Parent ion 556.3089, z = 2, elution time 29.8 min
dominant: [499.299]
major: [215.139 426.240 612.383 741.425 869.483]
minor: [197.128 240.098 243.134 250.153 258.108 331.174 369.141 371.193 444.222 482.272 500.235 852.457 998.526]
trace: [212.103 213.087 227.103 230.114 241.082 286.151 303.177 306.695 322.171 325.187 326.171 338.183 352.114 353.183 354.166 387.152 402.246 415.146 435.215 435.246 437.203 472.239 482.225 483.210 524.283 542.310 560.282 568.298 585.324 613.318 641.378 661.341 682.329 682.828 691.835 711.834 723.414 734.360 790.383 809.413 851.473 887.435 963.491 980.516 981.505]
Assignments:
303.177 → y2+ +QR
402.246 → y3+ +V
499.299 → y4+ +P
250.153 → y4++
612.383 → y5+ +L
306.695 → y5++
741.425 → y6+ +E
869.483 → y7+ +Q
435.246 → y7++
998.526 → y8+ +E
243.134 → b2+ +LE
371.193 → b3+ +Q
500.235 → b4+ +E
613.318 → b5+ +L
286.151 → y2-NH3+
482.272 → y4-NH3+
723.414 → y6-H2O+
851.473 → y7-H2O+
852.457 → y7-NH3+
426.240 → y7-H2O++
980.516 → y8-H2O+
981.505 → y8-NH3+
353.183 → b3-H2O+
354.166 → b3-NH3+
482.225 → b4-H2O+
483.210 → b4-NH3+
215.139 → a2+
472.239 → a4+
585.324 → a5+
197.128 → internal-PV
230.114 → internal-EQ-CO
240.098 → internal-EQ-H2O
258.108 → internal-EQ
325.187 → internal-PVQ
369.141 → internal-EQE-H2O
387.152 → internal-EQE
Peptide: LEQELPVQR
P(correct): 0.99
Runners-up: none close
PTMs: none
Theoretical neutral mass: 1110.6033 Da
Mass error: -0.1 ppm
Matched intensity: 86%
Bond coverage: 7 of 8
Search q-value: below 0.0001
Taxon: Chaetomium thermophilum
Residues the ladder does not order: Q8-R9

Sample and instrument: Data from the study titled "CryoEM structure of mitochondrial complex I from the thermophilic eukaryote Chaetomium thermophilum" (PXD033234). The specimen is from Thermochaetoides thermophila. Conditions of this sample: material: purified mitochondrial complex I. Digestion: trypsin. Instrument: Orbitrap Fusion Lumos; fragmentation: HCD.